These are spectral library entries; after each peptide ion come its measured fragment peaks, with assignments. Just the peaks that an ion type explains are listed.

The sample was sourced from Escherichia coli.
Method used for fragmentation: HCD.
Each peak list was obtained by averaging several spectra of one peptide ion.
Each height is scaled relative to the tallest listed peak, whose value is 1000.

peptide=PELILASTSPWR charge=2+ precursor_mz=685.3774
x=175.120 y=152 (y1+)
x=199.108 y=284 (a2+)
x=227.103 y=906 (b2+)
x=243.134 y=45 (internal-EL)
x=340.187 y=1000 (b3+)
x=425.276 y=231 (a4+)
x=441.227 y=79 (y3-NH3+)
x=453.271 y=334 (b4+)
x=458.250 y=72 (y3+)
x=538.361 y=91 (a5+)
x=545.284 y=88 (y4+)
x=566.357 y=77 (b5+)
x=637.393 y=41 (b6+)
x=646.331 y=124 (y5+)
x=647.342 y=67 (y5+ M+1)
x=733.363 y=429 (y6+)
x=804.400 y=804 (y7+)
x=917.484 y=990 (y8+)
x=1030.570 y=375 (y9+)
x=1143.653 y=329 (y10+)
x=1272.693 y=88 (y11+)
Match confidence: 99%